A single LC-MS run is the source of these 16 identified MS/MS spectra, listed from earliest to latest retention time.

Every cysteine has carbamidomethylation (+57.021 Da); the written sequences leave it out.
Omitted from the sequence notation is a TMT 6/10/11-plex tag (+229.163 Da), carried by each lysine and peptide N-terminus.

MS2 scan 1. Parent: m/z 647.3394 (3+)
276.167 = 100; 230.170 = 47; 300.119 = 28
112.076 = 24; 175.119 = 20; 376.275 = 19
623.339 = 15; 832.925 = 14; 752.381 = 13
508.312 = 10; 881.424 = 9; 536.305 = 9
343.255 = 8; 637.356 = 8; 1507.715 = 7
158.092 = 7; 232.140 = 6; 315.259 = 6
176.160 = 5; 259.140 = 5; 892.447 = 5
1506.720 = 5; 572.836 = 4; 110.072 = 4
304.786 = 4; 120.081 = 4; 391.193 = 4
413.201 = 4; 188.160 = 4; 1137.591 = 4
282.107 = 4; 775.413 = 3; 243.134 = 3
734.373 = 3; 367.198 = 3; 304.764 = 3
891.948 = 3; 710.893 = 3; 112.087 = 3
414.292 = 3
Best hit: LAEKDEEFEN(deam)TR (very high, 99%)
Matched intensity: 57%; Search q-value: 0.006; Observed mass: 1938.996 Da
Peak annotations:
m/z 112.087: imm. R-17
m/z 120.081: imm. F
m/z 158.092: y1-17
m/z 175.119: y1
m/z 230.170: tag ion
m/z 259.140: y2-17
m/z 276.167: y2
m/z 315.259: a1
m/z 343.255: b1
m/z 391.193: y3
m/z 414.292: b2
m/z 508.312: b5^2+
m/z 572.836: b6^2+
m/z 637.356: b7^2+
m/z 710.893: b8^2+
m/z 775.413: b9^2+
m/z 832.925: b10^2+

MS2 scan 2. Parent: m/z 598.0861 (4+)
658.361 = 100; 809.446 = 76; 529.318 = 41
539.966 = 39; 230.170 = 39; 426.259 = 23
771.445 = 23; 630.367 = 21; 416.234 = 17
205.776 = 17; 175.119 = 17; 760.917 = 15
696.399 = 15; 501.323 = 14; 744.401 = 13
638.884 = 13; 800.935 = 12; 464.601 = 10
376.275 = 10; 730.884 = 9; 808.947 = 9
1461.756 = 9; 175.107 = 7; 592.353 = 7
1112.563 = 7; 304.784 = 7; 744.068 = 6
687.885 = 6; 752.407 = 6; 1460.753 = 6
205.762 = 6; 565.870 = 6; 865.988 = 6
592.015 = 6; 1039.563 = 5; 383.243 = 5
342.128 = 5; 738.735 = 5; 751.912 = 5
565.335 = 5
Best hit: EGLELPEDEEEKKR selected as M+1 (very high, 99%)
Matched intensity: 80%; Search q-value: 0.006; Observed mass: 2388.315 Da (M+1 peak)
Peak annotations:
m/z 175.119: y1
m/z 230.170: tag ion
m/z 342.128: int. PED
m/z 383.243: y5^3+
m/z 416.234: b2
m/z 426.259: y6^3+
m/z 464.601: y7^3+
m/z 501.323: a3
m/z 529.318: b3
m/z 539.966: y9^3+
m/z 630.367: y6-17^2+
m/z 638.884: y6^2+
m/z 658.361: b4
m/z 687.885: y7-17^2+
m/z 696.399: y7^2+
m/z 738.735: b13^3+
m/z 751.912: y8-18^2+
m/z 752.407: y8-17^2+
m/z 760.917: y8^2+
m/z 771.445: b5
m/z 800.935: y9-17^2+
m/z 809.446: y9^2+
m/z 865.988: y10^2+
m/z 1112.563: b8

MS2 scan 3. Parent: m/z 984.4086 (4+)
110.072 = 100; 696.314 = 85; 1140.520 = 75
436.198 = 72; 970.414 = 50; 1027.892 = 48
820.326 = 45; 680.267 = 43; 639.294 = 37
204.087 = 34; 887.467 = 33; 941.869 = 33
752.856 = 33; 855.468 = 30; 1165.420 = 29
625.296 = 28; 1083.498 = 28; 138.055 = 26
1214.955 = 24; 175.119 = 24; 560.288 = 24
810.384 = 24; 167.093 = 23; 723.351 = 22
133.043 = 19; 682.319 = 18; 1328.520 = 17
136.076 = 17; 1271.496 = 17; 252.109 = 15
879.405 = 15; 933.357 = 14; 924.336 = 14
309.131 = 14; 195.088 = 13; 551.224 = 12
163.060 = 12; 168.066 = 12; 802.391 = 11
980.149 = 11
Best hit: DNTYSCIGHNLVCDGDQDCLNGRDEDEDTCR selected as M+2 (very high, 99%)
Matched intensity: 82%; Observed mass: 3933.605 Da (M+2 peak)
Peak annotations:
m/z 110.072: imm. H
m/z 133.043: imm. C(cam)
m/z 136.076: imm. Y
m/z 167.093: int. GH-28
m/z 175.119: y1
m/z 195.088: int. GH
m/z 252.109: int. HN
m/z 309.131: int. GHN
m/z 436.198: y3
m/z 551.224: y4
m/z 560.288: b3
m/z 639.294: b9^2+
m/z 680.267: y5
m/z 696.314: b10^2+
m/z 723.351: b4
m/z 752.856: b11^2+
m/z 802.391: b12^2+
m/z 810.384: b5
m/z 820.326: y13^2+
m/z 924.336: y7
m/z 933.357: y15-17^2+
m/z 941.869: y15^2+
m/z 970.414: b6
m/z 1027.892: y17^2+
m/z 1083.498: b7
m/z 1140.520: b8
m/z 1165.420: y19^2+
m/z 1214.955: y20^2+
m/z 1271.496: y21^2+
m/z 1328.520: y22^2+

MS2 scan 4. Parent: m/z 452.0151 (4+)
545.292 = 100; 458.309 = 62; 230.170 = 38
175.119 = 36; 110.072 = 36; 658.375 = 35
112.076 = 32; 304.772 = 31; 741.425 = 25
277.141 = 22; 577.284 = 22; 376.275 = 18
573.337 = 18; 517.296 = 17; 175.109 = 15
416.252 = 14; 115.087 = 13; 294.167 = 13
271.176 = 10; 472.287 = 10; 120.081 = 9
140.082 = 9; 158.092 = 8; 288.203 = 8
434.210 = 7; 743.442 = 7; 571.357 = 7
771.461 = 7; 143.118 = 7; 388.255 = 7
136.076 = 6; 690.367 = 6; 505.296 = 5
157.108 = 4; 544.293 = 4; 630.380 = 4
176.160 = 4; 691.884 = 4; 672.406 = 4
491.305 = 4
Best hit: WELIHRPAN(deam)GLIR (very high, 99%)
Matched intensity: 64%; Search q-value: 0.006; Observed mass: 1804.031 Da
Peak annotations:
m/z 110.072: imm. H
m/z 157.108: y1-18
m/z 158.092: y1-17
m/z 175.119: y1
m/z 230.170: tag ion
m/z 271.176: y2-17
m/z 288.203: y2
m/z 294.167: int. HR
m/z 388.255: a1
m/z 416.252: b1
m/z 458.309: y4
m/z 517.296: a2
m/z 545.292: b2
m/z 573.337: y5
m/z 630.380: a3
m/z 658.375: b3
m/z 741.425: y7
m/z 771.461: b4

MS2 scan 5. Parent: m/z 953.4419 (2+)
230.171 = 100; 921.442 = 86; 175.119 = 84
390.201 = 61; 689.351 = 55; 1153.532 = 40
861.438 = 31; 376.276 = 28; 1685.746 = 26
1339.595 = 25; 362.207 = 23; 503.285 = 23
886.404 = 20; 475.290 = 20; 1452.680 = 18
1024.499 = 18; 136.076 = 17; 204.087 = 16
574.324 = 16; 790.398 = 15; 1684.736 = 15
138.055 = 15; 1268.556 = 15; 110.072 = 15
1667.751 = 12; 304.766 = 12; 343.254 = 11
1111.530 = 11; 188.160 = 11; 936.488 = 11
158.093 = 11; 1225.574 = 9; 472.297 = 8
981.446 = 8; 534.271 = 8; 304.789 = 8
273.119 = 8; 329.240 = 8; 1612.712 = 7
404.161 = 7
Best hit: CIADTAYSNM(ox)LMDR (very high, 99%)
Matched intensity: 76%; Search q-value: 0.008; Observed mass: 1904.869 Da; Cleavage: one end was not made by the enzyme
Peak annotations:
m/z 136.076: imm. Y
m/z 158.093: y1-17
m/z 175.119: y1
m/z 230.171: tag ion
m/z 273.119: y2-17
m/z 362.207: a1
m/z 390.201: b1
m/z 404.161: y3-17
m/z 475.290: a2
m/z 503.285: b2
m/z 534.271: y4
m/z 574.324: b3
m/z 689.351: b4
m/z 790.398: b5
m/z 861.438: b6
m/z 921.442: precursor-64^2+
m/z 981.446: y8-64
m/z 1024.499: b7
m/z 1111.530: b8
m/z 1153.532: y10-64
m/z 1225.574: b9
m/z 1268.556: y11-64
m/z 1339.595: y12-64
m/z 1452.680: y13-64

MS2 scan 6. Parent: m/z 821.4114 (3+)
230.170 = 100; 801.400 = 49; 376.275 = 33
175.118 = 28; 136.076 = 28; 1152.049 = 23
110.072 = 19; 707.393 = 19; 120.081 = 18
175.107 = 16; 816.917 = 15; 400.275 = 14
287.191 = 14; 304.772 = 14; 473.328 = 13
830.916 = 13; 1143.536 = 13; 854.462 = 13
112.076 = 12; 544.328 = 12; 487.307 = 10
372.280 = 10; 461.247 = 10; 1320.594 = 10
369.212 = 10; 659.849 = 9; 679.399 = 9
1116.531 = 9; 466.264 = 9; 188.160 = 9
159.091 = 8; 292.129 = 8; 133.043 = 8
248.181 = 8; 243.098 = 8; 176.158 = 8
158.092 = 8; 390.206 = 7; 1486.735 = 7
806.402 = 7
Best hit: GLSGYFCECKPGWAGTGR selected as M+1 (very high, 99%)
Matched intensity: 63%; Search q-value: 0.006; Observed mass: 2461.212 Da (M+1 peak)
Peak annotations:
m/z 120.081: imm. F
m/z 133.043: imm. C(cam)
m/z 136.076: imm. Y
m/z 158.092: y1-17
m/z 159.091: imm. W
m/z 175.118: y1
m/z 230.170: tag ion
m/z 287.191: b1
m/z 372.280: a2
m/z 390.206: y4
m/z 400.275: b2
m/z 461.247: y5
m/z 487.307: b3
m/z 544.328: b4
m/z 659.849: y10^2+
m/z 679.399: a5
m/z 707.393: b5
m/z 801.400: y8
m/z 830.916: b10^2+
m/z 854.462: b6
m/z 1143.536: b8

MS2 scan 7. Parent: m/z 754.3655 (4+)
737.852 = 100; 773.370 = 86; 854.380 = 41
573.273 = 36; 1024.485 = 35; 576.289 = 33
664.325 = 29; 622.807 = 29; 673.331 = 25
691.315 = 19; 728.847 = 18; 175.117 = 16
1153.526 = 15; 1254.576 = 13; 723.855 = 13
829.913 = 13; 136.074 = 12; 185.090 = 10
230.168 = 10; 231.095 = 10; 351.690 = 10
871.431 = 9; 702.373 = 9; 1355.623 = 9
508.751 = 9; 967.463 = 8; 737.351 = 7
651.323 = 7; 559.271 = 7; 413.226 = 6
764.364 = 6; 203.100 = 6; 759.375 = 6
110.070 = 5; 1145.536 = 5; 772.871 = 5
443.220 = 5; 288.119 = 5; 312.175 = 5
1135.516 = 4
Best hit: SRNDQGEEVTEALTTEGIYDYTHR selected as M+1 (very high, 99%)
Matched intensity: 88%; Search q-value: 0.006; Observed mass: 3013.433 Da (M+1 peak)
Peak annotations:
m/z 110.070: imm. H
m/z 136.074: imm. Y
m/z 175.117: y1
m/z 288.119: int. TEG
m/z 312.175: y2
m/z 351.690: b4^2+
m/z 413.226: y3
m/z 508.751: b7^2+
m/z 573.273: b8^2+
m/z 576.289: y4
m/z 622.807: b9^2+
m/z 664.325: b10-18^2+
m/z 673.331: b10^2+
m/z 691.315: y5
m/z 702.373: b4
m/z 728.847: b11-18^2+
m/z 737.852: b11^2+
m/z 764.364: b12-18^2+
m/z 773.370: b12^2+
m/z 829.913: b13^2+
m/z 854.380: y6
m/z 871.431: b14-18^2+
m/z 967.463: y7
m/z 1024.485: y8
m/z 1135.516: y9-18
m/z 1145.536: b8
m/z 1153.526: y9
m/z 1254.576: y10
m/z 1355.623: y11

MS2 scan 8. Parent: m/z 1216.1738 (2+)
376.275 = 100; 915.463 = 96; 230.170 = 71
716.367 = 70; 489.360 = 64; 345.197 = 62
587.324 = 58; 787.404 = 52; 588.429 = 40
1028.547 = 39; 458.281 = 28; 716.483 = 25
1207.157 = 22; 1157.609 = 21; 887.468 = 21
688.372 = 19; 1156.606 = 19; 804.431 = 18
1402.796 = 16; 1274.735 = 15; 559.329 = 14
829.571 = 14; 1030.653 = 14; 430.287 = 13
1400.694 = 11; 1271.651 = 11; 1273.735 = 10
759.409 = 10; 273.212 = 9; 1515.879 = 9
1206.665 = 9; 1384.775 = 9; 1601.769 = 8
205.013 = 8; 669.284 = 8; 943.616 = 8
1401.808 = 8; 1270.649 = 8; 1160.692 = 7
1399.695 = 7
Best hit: DLEEAQIQNESNLQVIK selected as M+2 (very high, 99%)
Matched intensity: 91%; Observed mass: 2430.333 Da (M+2 peak)
Peak annotations:
m/z 230.170: tag ion
m/z 345.197: b1
m/z 376.275: y1
m/z 430.287: a2
m/z 458.281: b2
m/z 489.360: y2
m/z 559.329: a3
m/z 587.324: b3
m/z 588.429: y3
m/z 688.372: a4
m/z 716.367: b4
m/z 716.483: y4
m/z 759.409: a5
m/z 787.404: b5
m/z 829.571: y5
m/z 887.468: a6
m/z 915.463: b6
m/z 943.616: y6
m/z 1028.547: b7
m/z 1030.653: y7
m/z 1156.606: b8
m/z 1157.609: b8 isotope
m/z 1206.665: precursor-17^2+
m/z 1207.157: precursor-17^2+ isotope
m/z 1270.649: b9
m/z 1271.651: b9 isotope
m/z 1273.735: y9
m/z 1274.735: y9 isotope
m/z 1384.775: y10-17
m/z 1399.695: b10
m/z 1400.694: b10 isotope

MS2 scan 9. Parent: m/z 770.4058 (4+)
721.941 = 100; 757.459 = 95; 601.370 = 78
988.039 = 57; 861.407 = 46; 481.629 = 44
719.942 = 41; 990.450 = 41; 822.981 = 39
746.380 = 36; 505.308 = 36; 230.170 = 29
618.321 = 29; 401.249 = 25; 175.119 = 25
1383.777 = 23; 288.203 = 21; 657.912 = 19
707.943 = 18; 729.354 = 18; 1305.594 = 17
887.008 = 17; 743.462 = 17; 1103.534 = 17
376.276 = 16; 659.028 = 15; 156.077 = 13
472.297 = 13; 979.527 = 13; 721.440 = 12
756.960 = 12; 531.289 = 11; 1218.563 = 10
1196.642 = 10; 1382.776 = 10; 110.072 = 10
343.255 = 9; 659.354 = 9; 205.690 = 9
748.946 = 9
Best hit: RKLETDIQAMQSDLEDQSNELR selected as M+1 (very high, 99%)
Matched intensity: 79%; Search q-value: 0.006; Observed mass: 3077.594 Da (M+1 peak)
Peak annotations:
m/z 175.119: y1
m/z 230.170: tag ion
m/z 288.203: y2
m/z 401.249: b6^3+
m/z 481.629: b8^3+
m/z 505.308: b9^3+
m/z 531.289: y4
m/z 601.370: b6^2+
m/z 618.321: y5
m/z 657.912: b7^2+
m/z 659.028: b13^3+
m/z 721.941: b8^2+
m/z 729.354: y6-17
m/z 746.380: y6
m/z 748.946: b9-17^2+
m/z 757.459: b9^2+
m/z 822.981: b10^2+
m/z 861.407: y7
m/z 887.008: b11^2+
m/z 979.527: b13-17^2+
m/z 988.039: b13^2+
m/z 990.450: y8
m/z 1103.534: y9
m/z 1218.563: y10
m/z 1305.594: y11

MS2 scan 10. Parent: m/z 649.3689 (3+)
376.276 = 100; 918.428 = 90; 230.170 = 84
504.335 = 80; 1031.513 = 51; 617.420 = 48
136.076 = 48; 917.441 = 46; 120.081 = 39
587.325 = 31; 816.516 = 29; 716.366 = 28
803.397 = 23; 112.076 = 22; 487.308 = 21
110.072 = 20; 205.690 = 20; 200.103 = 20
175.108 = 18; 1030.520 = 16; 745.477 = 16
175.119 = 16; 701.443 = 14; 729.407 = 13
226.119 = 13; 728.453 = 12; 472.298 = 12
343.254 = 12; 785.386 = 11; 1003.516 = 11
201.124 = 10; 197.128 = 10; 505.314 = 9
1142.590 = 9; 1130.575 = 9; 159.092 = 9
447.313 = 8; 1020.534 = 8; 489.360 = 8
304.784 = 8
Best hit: LEDESN(deam)LVAQLQK (high, 95%)
Matched intensity: 65%; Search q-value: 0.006; Observed mass: 1945.085 Da
Peak annotations:
m/z 200.103: int. AQ
m/z 230.170: tag ion
m/z 343.254: b1
m/z 376.276: y1
m/z 472.298: b2
m/z 487.308: y2-17
m/z 504.335: y2
m/z 587.325: b3
m/z 617.420: y3
m/z 716.366: b4
m/z 728.453: y4-17
m/z 745.477: y4
m/z 785.386: b5-18
m/z 803.397: b5
m/z 816.516: y5
m/z 918.428: b6
m/z 1003.516: a7
m/z 1031.513: b7
m/z 1130.575: b8

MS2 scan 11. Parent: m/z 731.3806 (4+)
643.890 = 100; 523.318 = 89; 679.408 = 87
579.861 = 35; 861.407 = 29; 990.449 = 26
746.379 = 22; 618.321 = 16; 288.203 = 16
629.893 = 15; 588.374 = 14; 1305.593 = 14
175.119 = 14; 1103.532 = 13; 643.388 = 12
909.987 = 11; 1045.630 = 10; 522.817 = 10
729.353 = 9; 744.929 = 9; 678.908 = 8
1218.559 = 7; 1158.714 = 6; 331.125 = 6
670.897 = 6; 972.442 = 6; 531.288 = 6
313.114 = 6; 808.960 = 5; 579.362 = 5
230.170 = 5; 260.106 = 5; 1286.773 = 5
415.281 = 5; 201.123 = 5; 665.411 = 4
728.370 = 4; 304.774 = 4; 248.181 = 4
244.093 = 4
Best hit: KLETDIQAMQSDLEDQSNELR selected as M+1 (very high, 99%)
Matched intensity: 88%; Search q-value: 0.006; Observed mass: 2921.493 Da (M+1 peak)
Peak annotations:
m/z 175.119: y1
m/z 230.170: tag ion
m/z 244.093: int. DQ
m/z 260.106: int. MQ
m/z 288.203: y2
m/z 313.114: int. QSD-18
m/z 331.125: int. QSD
m/z 415.281: b3^2+
m/z 523.318: b5^2+
m/z 531.288: y4
m/z 579.861: b6^2+
m/z 618.321: y5
m/z 643.890: b7^2+
m/z 670.897: b8-17^2+
m/z 679.408: b8^2+
m/z 728.370: y6-18
m/z 729.353: y6-17
m/z 744.929: b9^2+
m/z 746.379: y6
m/z 808.960: b10^2+
m/z 861.407: y7
m/z 909.987: b12^2+
m/z 972.442: y8-18
m/z 990.449: y8
m/z 1045.630: b5
m/z 1103.532: y9
m/z 1158.714: b6
m/z 1218.559: y10
m/z 1286.773: b7
m/z 1305.593: y11

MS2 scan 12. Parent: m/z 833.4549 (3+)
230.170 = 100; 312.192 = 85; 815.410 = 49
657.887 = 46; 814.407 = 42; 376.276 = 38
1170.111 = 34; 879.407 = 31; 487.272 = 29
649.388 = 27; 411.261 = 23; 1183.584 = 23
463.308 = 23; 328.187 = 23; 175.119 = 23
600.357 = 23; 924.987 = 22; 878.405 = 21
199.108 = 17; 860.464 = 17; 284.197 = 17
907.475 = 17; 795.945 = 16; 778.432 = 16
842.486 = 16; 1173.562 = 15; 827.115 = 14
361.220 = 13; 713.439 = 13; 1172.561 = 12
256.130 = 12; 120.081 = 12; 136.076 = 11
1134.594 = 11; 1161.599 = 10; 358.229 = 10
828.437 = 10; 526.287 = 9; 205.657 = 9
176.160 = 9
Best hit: GAEILEKDFEEEWSK selected as M+1 (very high, 99%)
Matched intensity: 50%; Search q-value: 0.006; Observed mass: 2497.343 Da (M+1 peak)
Peak annotations:
m/z 120.081: imm. F
m/z 230.170: tag ion
m/z 358.229: b2
m/z 376.276: y1
m/z 463.308: y2
m/z 487.272: b3
m/z 600.357: b4
m/z 649.388: y3
m/z 657.887: b8^2+
m/z 713.439: b5
m/z 778.432: y4
m/z 795.945: b10^2+
m/z 827.115: precursor-18^3+
m/z 828.437: y9^2+
m/z 842.486: b6
m/z 860.464: b11^2+
m/z 907.475: y5
m/z 924.987: b12^2+
m/z 1183.584: y7

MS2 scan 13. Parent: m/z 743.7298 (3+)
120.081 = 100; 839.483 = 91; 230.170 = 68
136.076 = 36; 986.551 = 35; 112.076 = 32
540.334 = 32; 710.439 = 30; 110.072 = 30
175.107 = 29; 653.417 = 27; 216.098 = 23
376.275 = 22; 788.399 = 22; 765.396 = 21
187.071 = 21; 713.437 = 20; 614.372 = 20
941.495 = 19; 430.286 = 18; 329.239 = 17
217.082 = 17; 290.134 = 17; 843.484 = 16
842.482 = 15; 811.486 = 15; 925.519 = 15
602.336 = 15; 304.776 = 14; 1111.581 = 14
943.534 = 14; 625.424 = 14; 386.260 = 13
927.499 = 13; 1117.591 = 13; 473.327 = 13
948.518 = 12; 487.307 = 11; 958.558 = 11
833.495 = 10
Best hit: VGPGLGEFMYDKELQS selected as M+1 (very high, 99%)
Matched intensity: 68%; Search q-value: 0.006; Observed mass: 2228.168 Da (M+1 peak)
Peak annotations:
m/z 120.081: imm. F
m/z 136.076: imm. Y
m/z 187.071: int. GE
m/z 216.098: y2-18
m/z 217.082: y2-17
m/z 230.170: tag ion
m/z 329.239: b1
m/z 386.260: b2
m/z 487.307: int. KE
m/z 540.334: b4
m/z 602.336: int. DKE
m/z 625.424: a5
m/z 653.417: b5
m/z 710.439: b6
m/z 765.396: int. YDKE
m/z 811.486: a7
m/z 833.495: y5
m/z 839.483: b7
m/z 941.495: b13^2+
m/z 948.518: y6
m/z 958.558: a8
m/z 986.551: b8
m/z 1111.581: y7
m/z 1117.591: b9

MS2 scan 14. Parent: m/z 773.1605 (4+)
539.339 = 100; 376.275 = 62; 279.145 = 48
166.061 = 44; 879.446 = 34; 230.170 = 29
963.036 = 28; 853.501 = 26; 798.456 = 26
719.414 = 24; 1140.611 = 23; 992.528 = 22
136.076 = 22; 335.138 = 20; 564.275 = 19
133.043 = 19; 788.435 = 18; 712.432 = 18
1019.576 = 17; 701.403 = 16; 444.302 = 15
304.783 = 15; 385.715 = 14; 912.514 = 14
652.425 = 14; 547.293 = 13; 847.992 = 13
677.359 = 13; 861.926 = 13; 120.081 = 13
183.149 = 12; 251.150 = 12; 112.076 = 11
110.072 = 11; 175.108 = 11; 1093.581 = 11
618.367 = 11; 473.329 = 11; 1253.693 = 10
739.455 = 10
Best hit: TISSTCLTADSENLLIGTEGGSIYK selected as M+1 (very high, 99%)
Matched intensity: 52%; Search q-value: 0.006; Observed mass: 3088.613 Da (M+1 peak)
Peak annotations:
m/z 133.043: imm. C(cam)
m/z 136.076: imm. Y
m/z 230.170: tag ion
m/z 376.275: y1
m/z 444.302: b2
m/z 539.339: y2
m/z 618.367: b4
m/z 652.425: y3
m/z 701.403: b5-18
m/z 719.414: b5
m/z 739.455: y4
m/z 853.501: y6
m/z 879.446: b6
m/z 992.528: b7
m/z 1093.581: b8
m/z 1140.611: y9
m/z 1253.693: y10

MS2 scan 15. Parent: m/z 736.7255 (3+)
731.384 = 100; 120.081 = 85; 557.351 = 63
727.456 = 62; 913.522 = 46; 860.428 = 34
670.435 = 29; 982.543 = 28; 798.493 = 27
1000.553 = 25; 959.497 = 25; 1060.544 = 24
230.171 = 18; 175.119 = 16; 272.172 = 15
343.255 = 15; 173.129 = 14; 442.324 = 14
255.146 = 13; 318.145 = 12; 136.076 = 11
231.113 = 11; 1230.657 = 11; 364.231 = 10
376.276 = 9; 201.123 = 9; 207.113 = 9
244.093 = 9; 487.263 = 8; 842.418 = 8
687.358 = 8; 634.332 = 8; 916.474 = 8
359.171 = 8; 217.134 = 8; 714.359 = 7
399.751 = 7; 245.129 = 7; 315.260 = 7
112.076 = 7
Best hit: IVDLGADSFTVEPFNTPR selected as M+1 (very high, 99%)
Matched intensity: 89%; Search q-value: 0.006; Observed mass: 2207.155 Da (M+1 peak)
Peak annotations:
m/z 120.081: imm. F
m/z 173.129: int. TV-28
m/z 175.119: y1
m/z 201.123: int. TV
m/z 217.134: int. PF-28
m/z 230.171: tag ion
m/z 244.093: int. GAD
m/z 245.129: int. PF
m/z 255.146: y2-17
m/z 272.172: y2
m/z 315.260: a1
m/z 343.255: b1
m/z 359.171: int. PFN
m/z 442.324: b2
m/z 487.263: y4
m/z 557.351: b3
m/z 634.332: y5
m/z 670.435: b4
m/z 714.359: y6-17
m/z 727.456: b5
m/z 731.384: y6
m/z 798.493: b6
m/z 842.418: y7-18
m/z 860.428: y7
m/z 913.522: b7
m/z 959.497: y8
m/z 982.543: b8-18
m/z 1000.553: b8
m/z 1060.544: y9
m/z 1230.657: b10-18

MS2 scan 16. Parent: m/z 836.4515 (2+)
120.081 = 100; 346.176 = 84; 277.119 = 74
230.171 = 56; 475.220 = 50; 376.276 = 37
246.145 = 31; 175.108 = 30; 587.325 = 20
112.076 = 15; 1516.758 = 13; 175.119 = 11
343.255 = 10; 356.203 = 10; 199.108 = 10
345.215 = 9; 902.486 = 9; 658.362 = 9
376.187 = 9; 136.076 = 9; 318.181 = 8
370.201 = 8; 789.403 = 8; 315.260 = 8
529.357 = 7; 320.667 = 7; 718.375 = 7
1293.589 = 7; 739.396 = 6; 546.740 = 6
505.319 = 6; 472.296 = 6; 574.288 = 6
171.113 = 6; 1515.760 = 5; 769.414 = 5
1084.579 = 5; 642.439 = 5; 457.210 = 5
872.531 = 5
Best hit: IEDAMLMFDK selected as M+1 (very high, 99%)
Matched intensity: 38%; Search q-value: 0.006; Observed mass: 1670.888 Da (M+1 peak)
Peak annotations:
m/z 120.081: imm. F
m/z 230.171: tag ion
m/z 315.260: a1
m/z 343.255: b1
m/z 376.276: y1
m/z 472.296: b2
m/z 587.325: b3
m/z 658.362: b4
m/z 769.414: y4
m/z 789.403: b5
m/z 902.486: b6
m/z 1084.579: y7

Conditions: The sample was obtained from Platynereis dumerilii. The study profiles head proteomes of the marine annelid Platynereis dumerilii across sex, sexual maturation stage (immature, premature, mature) and circalunar phase (new moon versus free-running full moon), alongside transcriptomes from the same samples. A second TMT set compared immature animals at new moon and free-running full moon to confirm the strong lunar regulation of proteins. Experimental condition: material: head; time: immature; mixed in run: new moon and free-running full moon, immature heads. Digestion of the proteins employed trypsin. Which instrument and fragmentation? Q Exactive and HCD.